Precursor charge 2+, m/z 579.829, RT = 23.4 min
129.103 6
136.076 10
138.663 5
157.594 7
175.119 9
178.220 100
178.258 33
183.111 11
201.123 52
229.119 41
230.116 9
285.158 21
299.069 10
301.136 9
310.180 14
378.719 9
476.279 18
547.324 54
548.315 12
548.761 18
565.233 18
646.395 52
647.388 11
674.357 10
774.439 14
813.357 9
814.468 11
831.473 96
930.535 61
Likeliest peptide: EVVGQVASTIR
Certainty: confident
Modifications: none
Chemical formula: C49H87N15O17
Monoisotopic mass: 1157.6404 Da
Share of listed intensity explained: 61%
Residues the ladder does not order: E1-V2, S8-I10
Peak labels:
ion	m/z
y(1)	175.119
y(4)	476.279
y(5)	547.324
y(6)	646.395
y(7)	774.439
y(8)	831.473
y(9)	930.535
b(2)	229.119
y(7)-H2O^2	378.719
b(3)-H2O	310.180
a(2)	201.123
int VGQ	285.158

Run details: Species: Pyropia haitanensis. The sample: material: thalli; treatment: hydrated (control). The proteins were cleaved with trypsin. Data were collected with HCD fragmentation on Orbitrap Fusion Lumos.